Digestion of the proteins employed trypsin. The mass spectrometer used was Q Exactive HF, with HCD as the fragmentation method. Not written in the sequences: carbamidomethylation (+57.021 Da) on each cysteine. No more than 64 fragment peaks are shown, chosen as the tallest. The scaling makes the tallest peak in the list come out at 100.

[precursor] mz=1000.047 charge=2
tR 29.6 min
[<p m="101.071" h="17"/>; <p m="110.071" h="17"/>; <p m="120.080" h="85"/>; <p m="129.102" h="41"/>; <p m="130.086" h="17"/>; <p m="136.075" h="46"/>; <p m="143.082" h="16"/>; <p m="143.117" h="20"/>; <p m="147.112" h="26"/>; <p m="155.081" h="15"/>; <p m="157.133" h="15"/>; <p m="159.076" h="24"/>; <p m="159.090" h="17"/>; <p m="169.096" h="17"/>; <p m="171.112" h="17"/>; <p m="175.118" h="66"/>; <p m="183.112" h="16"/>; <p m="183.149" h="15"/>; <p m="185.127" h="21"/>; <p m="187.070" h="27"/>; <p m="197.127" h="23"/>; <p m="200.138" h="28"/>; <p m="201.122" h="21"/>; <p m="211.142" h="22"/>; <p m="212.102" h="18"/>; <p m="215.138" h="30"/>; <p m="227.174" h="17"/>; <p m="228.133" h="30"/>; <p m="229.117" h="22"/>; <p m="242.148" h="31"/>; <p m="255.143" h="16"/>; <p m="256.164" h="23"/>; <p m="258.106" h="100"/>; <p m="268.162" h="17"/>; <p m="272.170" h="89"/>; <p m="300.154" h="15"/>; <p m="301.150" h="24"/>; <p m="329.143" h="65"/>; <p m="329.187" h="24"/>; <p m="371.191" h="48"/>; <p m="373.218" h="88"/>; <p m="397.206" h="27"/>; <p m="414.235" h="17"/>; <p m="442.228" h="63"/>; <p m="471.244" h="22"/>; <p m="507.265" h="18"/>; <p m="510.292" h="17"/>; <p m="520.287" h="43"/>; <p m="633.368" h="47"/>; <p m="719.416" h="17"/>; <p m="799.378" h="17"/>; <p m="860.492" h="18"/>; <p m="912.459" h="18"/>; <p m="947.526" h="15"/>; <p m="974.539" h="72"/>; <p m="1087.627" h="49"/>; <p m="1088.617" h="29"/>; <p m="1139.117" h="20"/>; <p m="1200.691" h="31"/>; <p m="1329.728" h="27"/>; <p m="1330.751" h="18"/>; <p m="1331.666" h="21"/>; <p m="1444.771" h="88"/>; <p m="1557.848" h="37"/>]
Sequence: ADAALLDELINNILFTPR 0.99
Modifications: none
Monoisotopic mass: 1998.0786 Da
Explained intensity: 68%
Bonds covered: 15 of 17
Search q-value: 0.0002
Neutral mass: 1998.079 Da
Stretches of unproven order: A1-D2, N12-I13
Fragment annotation: imm. F 120.080 | int AA 143.082 | int AL-CO 157.133 | a2 159.076 | y1 175.118 | int AL 185.127 | b2 187.070 | int IN-CO 200.138 | int LD-CO 201.122 | int LL 227.174 | int IN 228.133 | int LD 229.117 | y2-NH3 255.143 | int AAL 256.164 | b3 258.106 | y2 272.170 | a4 301.150 | b4 329.143 | int DAAL 371.191 | y3 373.218 | a5 414.235 | b5 442.228 | int LLDE 471.244 | y4 520.287 | y5 633.368 | b8 799.378 | y7 860.492 | b9 912.459 | y8 974.539 | y9 1087.627 | y10 1200.691 | y11 1329.728 | y12 1444.771 | y13 1557.848